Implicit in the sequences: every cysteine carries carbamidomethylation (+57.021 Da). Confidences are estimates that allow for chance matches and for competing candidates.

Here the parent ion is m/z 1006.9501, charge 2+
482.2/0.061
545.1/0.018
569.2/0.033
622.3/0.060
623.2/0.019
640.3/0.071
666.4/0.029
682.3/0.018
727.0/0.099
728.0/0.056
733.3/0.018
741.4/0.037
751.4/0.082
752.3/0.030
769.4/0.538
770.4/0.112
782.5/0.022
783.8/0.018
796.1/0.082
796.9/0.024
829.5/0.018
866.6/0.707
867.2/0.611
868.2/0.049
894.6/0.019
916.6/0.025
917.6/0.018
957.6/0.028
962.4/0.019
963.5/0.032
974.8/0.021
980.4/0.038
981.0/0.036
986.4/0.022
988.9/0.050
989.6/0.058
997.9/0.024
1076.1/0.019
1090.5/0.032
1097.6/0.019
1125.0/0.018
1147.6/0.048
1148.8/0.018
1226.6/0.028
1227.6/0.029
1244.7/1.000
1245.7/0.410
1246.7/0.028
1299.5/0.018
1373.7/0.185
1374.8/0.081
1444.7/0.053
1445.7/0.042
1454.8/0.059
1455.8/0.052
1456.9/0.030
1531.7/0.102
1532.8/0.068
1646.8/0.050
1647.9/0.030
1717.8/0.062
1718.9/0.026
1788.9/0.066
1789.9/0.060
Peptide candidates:
  SHAADSAEPGSSSYYNTLR (99%)
Theoretical neutral mass: 2011.8872 Da
Error: -0.8 ppm
Intensity explained: 73%
Cleavages seen: 13 of 18
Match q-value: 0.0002
Source protein: Uncharacterized protein (CHLRE_12g515700v5, A0A2K3D3S9)
Measured neutral mass: 2011.886 Da
Fragment matches: 666.4 y5; 829.5 y6; 916.6 y7; 1090.5 y9; 1147.6 y10; 1244.7 y11; 1373.7 y12; 1444.7 y13; 1531.7 y14; 1646.8 y15; 1717.8 y16; 1788.9 y17; 963.5 y18^2; 482.2 b5; 569.2 b6; 640.3 b7; 769.4 b8; 866.6 b9; 1097.6 b12; 1226.6 y11-H2O; 1227.6 y11-NH3; 622.3 b7-H2O; 751.4 b8-H2O; 741.4 a8; 623.2 b7-H2O 13C; 770.4 b8 13C; 917.6 y7 13C; 1245.7 y11 13C; 1374.8 y12 13C; 1445.7 y13 13C; 1532.8 y14 13C; 1647.9 y15 13C; 1718.9 y16 13C; 1789.9 y17 13C

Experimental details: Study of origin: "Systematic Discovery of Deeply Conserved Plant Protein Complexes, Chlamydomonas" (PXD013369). The sample material stems from Chlamydomonas reinhardtii. Sample conditions: run type: fraction series; strain: UTEX 2337 (cell wall-less); material: whole cells; extract: nuclear extract (CelLytic PN kit); method: size exclusion fractionation (BioSep-SEC-s4000), Orbitrap Fusion; fraction: 27. Protein digestion was performed with trypsin. Expect fragment mass errors of up to 0.5 m/z.